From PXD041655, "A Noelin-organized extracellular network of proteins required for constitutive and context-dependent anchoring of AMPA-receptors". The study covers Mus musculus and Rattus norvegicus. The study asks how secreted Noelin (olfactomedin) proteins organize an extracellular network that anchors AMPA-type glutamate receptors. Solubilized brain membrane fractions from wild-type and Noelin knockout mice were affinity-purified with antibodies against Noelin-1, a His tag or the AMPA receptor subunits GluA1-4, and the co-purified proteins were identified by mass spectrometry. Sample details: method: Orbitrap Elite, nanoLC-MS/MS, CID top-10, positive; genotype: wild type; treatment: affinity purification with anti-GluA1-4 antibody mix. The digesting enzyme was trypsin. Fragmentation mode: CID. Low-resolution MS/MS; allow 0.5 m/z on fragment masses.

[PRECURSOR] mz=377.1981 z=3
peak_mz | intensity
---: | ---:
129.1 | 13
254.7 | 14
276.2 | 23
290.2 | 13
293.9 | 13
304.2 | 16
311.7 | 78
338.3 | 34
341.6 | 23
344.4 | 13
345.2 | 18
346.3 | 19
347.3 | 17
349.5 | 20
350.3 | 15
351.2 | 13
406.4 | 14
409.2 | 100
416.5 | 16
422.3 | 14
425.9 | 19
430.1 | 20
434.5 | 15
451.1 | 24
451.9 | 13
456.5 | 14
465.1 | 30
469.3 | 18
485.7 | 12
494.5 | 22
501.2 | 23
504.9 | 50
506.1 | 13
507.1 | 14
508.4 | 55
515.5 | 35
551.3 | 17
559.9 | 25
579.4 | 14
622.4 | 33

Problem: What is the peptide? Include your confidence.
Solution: RHGAEAVAYR (0.99)

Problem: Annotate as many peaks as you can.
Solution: 129.1 -> a1 | 276.2 -> b5++ or b2-H2O | 290.2 -> y5++ | 311.7 -> b6++ | 338.3 -> y2 | 409.2 -> y3 | 422.3 -> b4 | 508.4 -> y4 | 551.3 -> b5 | 579.4 -> y5 | 622.4 -> b6

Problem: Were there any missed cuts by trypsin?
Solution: The sequence shows 1: after R1.